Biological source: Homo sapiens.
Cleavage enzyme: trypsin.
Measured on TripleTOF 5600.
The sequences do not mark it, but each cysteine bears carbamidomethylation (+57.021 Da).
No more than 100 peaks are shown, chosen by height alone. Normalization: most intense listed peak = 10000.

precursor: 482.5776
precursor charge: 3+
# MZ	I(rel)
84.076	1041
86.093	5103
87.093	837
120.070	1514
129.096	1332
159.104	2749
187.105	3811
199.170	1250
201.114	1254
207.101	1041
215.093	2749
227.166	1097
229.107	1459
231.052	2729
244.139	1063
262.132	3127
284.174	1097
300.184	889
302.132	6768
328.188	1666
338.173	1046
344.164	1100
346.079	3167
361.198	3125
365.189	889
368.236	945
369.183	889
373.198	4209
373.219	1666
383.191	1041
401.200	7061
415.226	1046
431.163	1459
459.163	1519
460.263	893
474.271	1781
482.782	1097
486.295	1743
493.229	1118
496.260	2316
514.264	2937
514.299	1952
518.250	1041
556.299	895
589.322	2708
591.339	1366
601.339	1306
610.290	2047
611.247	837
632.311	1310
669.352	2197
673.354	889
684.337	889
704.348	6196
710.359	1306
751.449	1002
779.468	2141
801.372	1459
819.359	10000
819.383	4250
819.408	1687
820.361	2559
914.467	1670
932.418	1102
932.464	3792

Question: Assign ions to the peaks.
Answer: y5 (589.32) | y6 +D (704.35) | y7 +D (819.38) | y8 +L (932.46) | b2 +SV (187.11) | b3 +D (302.13) | b4 +V (401.20) | y6-NH3²⁺ (344.16) | y7-H2O (801.37) | y8-H2O (914.47) | y9-H2O²⁺ (514.26) | b4-H2O (383.19) | internal DVI (328.19)

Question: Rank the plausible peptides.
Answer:
#1 SVDVILDDDLVDK [99%]